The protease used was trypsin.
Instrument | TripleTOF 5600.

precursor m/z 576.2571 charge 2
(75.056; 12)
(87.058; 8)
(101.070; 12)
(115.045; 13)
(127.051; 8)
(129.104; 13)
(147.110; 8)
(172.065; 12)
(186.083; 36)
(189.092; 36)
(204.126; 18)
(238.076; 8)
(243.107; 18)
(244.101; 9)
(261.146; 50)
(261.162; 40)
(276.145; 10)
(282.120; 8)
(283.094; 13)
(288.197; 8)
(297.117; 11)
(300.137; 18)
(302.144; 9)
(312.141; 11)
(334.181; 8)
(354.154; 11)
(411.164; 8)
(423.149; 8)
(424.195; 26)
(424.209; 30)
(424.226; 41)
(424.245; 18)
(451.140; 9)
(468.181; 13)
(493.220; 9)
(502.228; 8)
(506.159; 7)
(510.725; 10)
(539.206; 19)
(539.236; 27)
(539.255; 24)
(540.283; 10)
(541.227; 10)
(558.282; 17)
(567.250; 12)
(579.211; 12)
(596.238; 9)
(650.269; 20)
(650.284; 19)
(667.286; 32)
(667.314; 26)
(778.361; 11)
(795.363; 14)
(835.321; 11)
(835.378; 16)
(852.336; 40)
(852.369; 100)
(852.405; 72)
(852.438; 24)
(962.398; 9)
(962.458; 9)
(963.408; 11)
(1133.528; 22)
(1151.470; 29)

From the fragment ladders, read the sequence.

The precursor has m/z 576.2571 and charge 2+, which gives a neutral mass of 1150.500 Da.

Take water plus a proton (19.018) as the start and read the y series from the C-terminus:
y1 147.110: +128.092 = K
y2 204.126: +57.016 = G
y3 261.162: +57.036 = G
y4 424.226: +163.064 = Y
y5 539.255: +115.029 = D
y6 667.314: +128.059 = Q
y7 795.363: +128.049 = Q
y8 852.369: +57.006 = G
Mass difference, last y ion to MH+: 299.14 = an unresolved gap

Starting from a proton (1.007), the b series reads from the N-terminus:
b? 172.065: +171.058 = a gap (could be G + N, in either order)
b? 300.137: +128.072 = Q

Combined: (171.058 Da)QGQQDYGGK. These steps give only the mass of each gap.

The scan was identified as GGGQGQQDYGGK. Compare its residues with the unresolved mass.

GGG weighs 171.064, for the gap of 171.058.
Peptide mass: 1150.500 Da (calculated).

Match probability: 0.99
Explained peaks:
y8: 852.369
y4: 424.226
y3: 261.162
y11-NH3²⁺: 539.236
y6: 667.314
y5: 539.255
y6-NH3: 650.284
int. GGQ: 243.107
b4: 300.137
y2: 204.126
y8-NH3: 835.378
y7: 795.363
y1-H2O: 129.104
b6-NH3: 468.181
b4-NH3: 283.094
Imm-Q: 101.070
b3: 172.065
precursor-H2O²⁺: 567.250
y7-NH3: 778.361
y9-NH3: 963.408
y10-NH3²⁺: 510.725
b7-NH3: 596.238
y9-H2O: 962.458
a2: 87.058
y1: 147.110
b4-H2O: 282.120